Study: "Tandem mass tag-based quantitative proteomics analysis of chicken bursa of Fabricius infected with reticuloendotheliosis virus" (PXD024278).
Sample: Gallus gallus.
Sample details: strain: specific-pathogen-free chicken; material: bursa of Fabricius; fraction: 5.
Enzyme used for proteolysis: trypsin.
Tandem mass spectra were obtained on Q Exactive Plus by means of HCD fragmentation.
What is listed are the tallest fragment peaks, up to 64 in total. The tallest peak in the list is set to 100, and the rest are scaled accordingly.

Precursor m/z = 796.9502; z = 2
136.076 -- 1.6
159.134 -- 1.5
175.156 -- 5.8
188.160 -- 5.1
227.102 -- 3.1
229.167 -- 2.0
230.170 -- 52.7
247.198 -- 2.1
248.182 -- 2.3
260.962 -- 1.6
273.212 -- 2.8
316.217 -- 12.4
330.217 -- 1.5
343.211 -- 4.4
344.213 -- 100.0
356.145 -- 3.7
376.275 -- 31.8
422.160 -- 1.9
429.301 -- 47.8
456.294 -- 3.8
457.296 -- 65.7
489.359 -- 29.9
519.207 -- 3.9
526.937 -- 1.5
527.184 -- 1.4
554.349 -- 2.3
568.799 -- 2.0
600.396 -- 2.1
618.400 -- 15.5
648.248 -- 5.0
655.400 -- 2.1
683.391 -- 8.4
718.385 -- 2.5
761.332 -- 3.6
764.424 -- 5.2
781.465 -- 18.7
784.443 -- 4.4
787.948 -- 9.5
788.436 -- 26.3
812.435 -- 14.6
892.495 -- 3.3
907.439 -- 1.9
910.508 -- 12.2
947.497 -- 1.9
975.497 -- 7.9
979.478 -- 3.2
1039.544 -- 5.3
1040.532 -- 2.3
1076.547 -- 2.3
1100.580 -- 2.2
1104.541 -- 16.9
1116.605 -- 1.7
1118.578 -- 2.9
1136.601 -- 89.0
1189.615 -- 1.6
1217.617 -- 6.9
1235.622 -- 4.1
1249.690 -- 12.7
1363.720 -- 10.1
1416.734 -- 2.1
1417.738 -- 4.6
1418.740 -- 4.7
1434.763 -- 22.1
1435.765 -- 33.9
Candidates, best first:
  [TMT6plex]-NLPEEYELK[TMT6plex] 99%
Modified residues: a TMT 6/10/11-plex tag on the N-terminus and a TMT 6/10/11-plex tag on K9 | Chemical formula: C67[13C]8H119N13[15N]2O22 | Calculated monoisotopic mass: 1591.8863 Da | Intensity explained: 81%
Peak labels: 136.08 is immonium Y, 227.10 is internal PE, 230.17 is cleaved tag, 316.22 is a1, 344.21 is b1, 356.15 is internal PEE, 376.28 is y1, 429.30 is a2, 457.30 is b2, 489.36 is y2, 519.21 is internal PEEY, 554.35 is b3, 568.80 is y7(2+), 600.40 is y3-18, 618.40 is y3, 648.25 is internal PEEYE, 655.40 is a4, 683.39 is b4, 761.33 is internal PEEYEL, 781.47 is y4, 784.44 is a5, 787.95 is precursor-18(2+), 788.44 is precursor-17(2+), 812.44 is b5, 892.50 is y5-18, 910.51 is y5, 947.50 is a6, 975.50 is b6, 1039.54 is y6, 1076.55 is a7, 1104.54 is b7, 1136.60 is y7, 1217.62 is b8, 1249.69 is y8